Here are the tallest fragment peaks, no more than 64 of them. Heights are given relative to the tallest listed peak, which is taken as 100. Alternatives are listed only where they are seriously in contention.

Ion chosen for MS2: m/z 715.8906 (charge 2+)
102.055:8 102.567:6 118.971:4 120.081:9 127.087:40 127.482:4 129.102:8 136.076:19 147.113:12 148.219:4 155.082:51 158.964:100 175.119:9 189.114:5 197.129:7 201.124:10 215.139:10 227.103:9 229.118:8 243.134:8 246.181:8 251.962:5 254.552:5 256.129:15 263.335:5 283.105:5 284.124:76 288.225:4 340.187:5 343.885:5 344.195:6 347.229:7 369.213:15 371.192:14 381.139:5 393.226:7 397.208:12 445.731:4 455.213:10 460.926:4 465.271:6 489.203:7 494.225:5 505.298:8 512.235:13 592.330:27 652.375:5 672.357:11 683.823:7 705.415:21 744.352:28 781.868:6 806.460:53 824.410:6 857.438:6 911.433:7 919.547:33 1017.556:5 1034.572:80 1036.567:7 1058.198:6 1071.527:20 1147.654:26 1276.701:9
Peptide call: GPELDLTISGTTVK
Match confidence: 0.99
Molecular formula: C62H107N15O23; Calculated monoisotopic mass: 1429.7664 Da; Precursor mass error: +0.2 ppm; Matched intensity: 63%; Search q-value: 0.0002; Organism: Nitrososphaera viennensis; Order taken from the database: G1-P2, G10-T11
Fragment assignments: y10 (1034.572), b3 (284.124), y8 (806.460), b2 (155.082), a2 (127.087), y9 (919.547), y6 (592.330), y11 (1147.654), y7 (705.415), a3 (256.129), a4 (369.213), b5 (512.235), y1 (147.113), b4 (397.208), PELD internal (455.213), IS internal (201.124), LT internal (215.139), PE internal (227.103), y12 (1276.701), imm. E (102.055), y1-H2O (129.102), y2 (246.181), EL internal (243.134), LD internal (229.118), y5 (505.298), LT-H2O internal (197.129), y3 (347.229), PEL internal (340.187), y10-NH3 (1017.556), b5-H2O (494.225)

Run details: The sample derives from Nitrososphaera viennensis EN76. Recorded for this sample: strain: EN76; material: membrane fraction; medium: freshwater medium with ammonium chloride and pyruvate; setting: continuous bioreactor culture; extract: n-dodecyl-beta-D-maltoside solubilised membrane proteins, gel bands. Digestion: trypsin. Mass spectrometer: Q Exactive HF. Fragment peaks have been charge-reduced to 1+ wherever their charge could be determined.